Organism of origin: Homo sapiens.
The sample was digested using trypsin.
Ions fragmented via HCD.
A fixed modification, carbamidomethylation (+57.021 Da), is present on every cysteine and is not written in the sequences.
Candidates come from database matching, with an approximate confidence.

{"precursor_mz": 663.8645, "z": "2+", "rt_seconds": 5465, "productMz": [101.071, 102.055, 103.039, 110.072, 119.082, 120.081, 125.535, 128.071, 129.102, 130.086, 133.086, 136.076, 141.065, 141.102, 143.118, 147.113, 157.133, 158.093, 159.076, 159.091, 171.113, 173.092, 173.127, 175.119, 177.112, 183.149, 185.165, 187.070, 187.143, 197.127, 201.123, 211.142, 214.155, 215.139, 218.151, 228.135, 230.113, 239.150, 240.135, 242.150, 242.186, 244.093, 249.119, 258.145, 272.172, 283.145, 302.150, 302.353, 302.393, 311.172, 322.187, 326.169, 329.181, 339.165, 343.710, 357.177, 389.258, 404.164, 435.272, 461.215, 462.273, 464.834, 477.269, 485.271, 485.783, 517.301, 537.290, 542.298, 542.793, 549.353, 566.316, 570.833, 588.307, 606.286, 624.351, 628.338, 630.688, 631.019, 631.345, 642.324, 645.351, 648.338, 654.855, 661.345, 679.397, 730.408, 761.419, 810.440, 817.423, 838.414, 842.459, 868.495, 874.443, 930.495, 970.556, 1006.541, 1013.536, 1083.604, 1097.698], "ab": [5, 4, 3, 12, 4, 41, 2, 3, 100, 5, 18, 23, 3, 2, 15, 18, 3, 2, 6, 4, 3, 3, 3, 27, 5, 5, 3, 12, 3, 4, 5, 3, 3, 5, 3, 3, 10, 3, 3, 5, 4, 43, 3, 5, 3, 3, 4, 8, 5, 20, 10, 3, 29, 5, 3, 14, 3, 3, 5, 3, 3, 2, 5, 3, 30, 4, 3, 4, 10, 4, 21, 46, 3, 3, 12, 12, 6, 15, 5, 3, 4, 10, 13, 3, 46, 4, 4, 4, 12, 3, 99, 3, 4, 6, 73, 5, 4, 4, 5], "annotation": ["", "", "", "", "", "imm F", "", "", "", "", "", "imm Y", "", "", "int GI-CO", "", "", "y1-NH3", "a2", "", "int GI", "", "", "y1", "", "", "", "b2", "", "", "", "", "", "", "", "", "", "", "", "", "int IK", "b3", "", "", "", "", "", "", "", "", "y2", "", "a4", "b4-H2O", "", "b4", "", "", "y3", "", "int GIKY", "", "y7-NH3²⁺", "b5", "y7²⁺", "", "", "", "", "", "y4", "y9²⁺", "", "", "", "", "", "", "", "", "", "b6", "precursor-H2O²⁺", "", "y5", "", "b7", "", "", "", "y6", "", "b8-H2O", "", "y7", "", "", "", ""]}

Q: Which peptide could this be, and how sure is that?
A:
  ADGIKYIMIFR	confident, 99%

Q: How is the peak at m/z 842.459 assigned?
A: The identity of the m/z 842.459 peak is y6: the last 6 residues (YIMIFR), charge 1+.

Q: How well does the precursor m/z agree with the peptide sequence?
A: The calculated m/z comes out at 663.8656, for an error of -1.6 ppm.